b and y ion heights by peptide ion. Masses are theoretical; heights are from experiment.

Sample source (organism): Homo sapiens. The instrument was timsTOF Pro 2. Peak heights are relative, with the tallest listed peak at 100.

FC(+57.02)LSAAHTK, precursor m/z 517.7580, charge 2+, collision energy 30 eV
```
peak 614.326 100 = y6
peak 385.219 92 = y3
peak 527.294 80 = y5
peak 727.410 36 = y7
peak 456.257 29 = y4
peak 421.190 25 = b3
```

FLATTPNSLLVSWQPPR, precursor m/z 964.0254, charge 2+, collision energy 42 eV
```
peak 497.283 100 = y4
peak 369.224 65 = y3
peak 1095.631 50 = y9
peak 534.292 47 = b5
peak 1494.806 46 = y13
peak 982.547 38 = y8
peak 770.394 33 = y6
peak 1244.688 33 = b12
peak 1157.656 31 = b11
peak 261.160 26 = b2
peak 332.197 23 = b3
peak 1182.663 23 = y10
peak 433.245 22 = b4
peak 683.362 22 = y5
peak 1393.759 22 = y12
peak 869.463 21 = y7
peak 1558.826 21 = b14
peak 1595.854 19 = y14
```

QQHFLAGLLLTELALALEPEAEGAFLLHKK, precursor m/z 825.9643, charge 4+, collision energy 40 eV
```
peak 883.496 100 = y16++
peak 391.701 80 = b7++
peak 621.846 52 = y11++
peak 557.324 52 = y10++
peak 638.435 51 = y5
peak 448.243 46 = b8++
peak 670.372 46 = y12++
peak 913.562 46 = y8
peak 363.190 43 = b6++
peak 826.954 41 = y15++
peak 394.183 39 = b3
peak 791.435 37 = y14++
peak 860.493 37 = b16++
peak 919.015 36 = y17++
peak 504.785 35 = b9++
peak 1121.647 32 = b10
peak 734.893 31 = y13++
peak 1468.779 30 = y13
peak 676.372 29 = b12++
peak 561.327 25 = b10++
peak 654.336 25 = b5
peak 782.394 25 = b7
peak 768.433 21 = b14++
peak 412.267 20 = y3
peak 525.351 20 = y4
peak 611.851 20 = b11++
peak 1008.562 20 = b9
peak 1339.737 20 = y12
peak 275.208 18 = y2
peak 1535.858 16 = b14
peak 725.373 12 = b6
peak 895.478 9 = b8
peak 1090.602 9 = y20++
peak 1113.641 9 = y10
peak 785.503 9 = y6
peak 1042.604 8 = y9
peak 1242.684 8 = y11
```

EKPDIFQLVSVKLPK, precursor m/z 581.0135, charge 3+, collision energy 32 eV
```
peak 357.250 100 = y3
peak 584.413 68 = y5
peak 770.513 62 = y7
peak 1158.724 61 = y10
peak 971.520 40 = b8
peak 583.309 39 = b5
peak 671.445 30 = y6
peak 485.345 13 = y4
peak 883.598 13 = y8
```

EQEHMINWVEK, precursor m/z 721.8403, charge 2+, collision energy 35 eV
```
peak 1296.568 100 = b10
peak 919.471 79 = y7
peak 882.377 63 = b7
peak 276.155 58 = y2
peak 524.210 57 = b4
peak 1068.457 51 = b8
peak 768.334 46 = b6
peak 375.224 35 = y3
peak 1056.530 33 = y8
peak 675.346 32 = y5
peak 561.303 27 = y4
peak 788.430 25 = y6
peak 1185.572 15 = y9
peak 258.108 14 = b2
peak 387.151 12 = b3
peak 655.250 12 = b5
peak 1167.525 12 = b9
```

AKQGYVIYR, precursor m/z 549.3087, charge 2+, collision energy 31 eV
```
peak 770.420 100 = y6
peak 898.478 86 = y7
peak 338.182 80 = y2
peak 713.398 56 = y5
peak 550.335 26 = y4
peak 328.198 21 = b3
peak 451.266 20 = y3
```

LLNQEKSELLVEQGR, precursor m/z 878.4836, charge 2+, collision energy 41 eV
```
peak 360.199 100 = y3
peak 489.242 97 = y4
peak 1287.690 97 = y11
peak 1055.573 64 = b9
peak 1267.726 53 = b11
peak 588.310 42 = y5
peak 1415.749 41 = y12
peak 227.175 39 = b2
peak 726.414 39 = b6
peak 1030.553 39 = y9
peak 469.277 38 = b4
peak 1168.657 38 = b10
peak 598.320 36 = b5
peak 701.394 36 = y6
peak 814.478 36 = y7
peak 1396.768 19 = b12
peak 232.140 16 = y2
peak 942.489 16 = b8
peak 1158.648 16 = y10
peak 1524.827 16 = b13
```

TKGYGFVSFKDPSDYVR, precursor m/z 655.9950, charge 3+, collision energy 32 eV
```
peak 758.875 100 = y13++
peak 368.685 77 = y6++
peak 868.918 76 = y15++
peak 736.362 72 = y6
peak 730.364 59 = y12++
peak 1312.653 55 = y11
peak 851.389 50 = y7
peak 1213.585 29 = y10
```

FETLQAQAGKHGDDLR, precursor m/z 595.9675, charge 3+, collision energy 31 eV
```
peak 704.868 100 = y13++
peak 288.203 93 = y2
peak 755.392 65 = y14++
peak 584.297 60 = y11++
peak 712.337 49 = y6
peak 575.278 47 = y5
peak 378.166 43 = b3
peak 690.346 43 = b6
peak 548.778 34 = y10++
peak 356.672 30 = y6++
peak 968.491 29 = y9
peak 277.118 28 = b2
peak 819.913 27 = y15++
peak 484.749 25 = y9++
peak 1096.549 24 = y10
peak 648.326 23 = y12++
peak 1167.587 23 = y11
peak 491.250 22 = b4
peak 403.230 21 = y3
peak 692.336 11 = b13++
peak 749.850 10 = b14++
peak 840.432 10 = y7
peak 897.454 9 = y8
```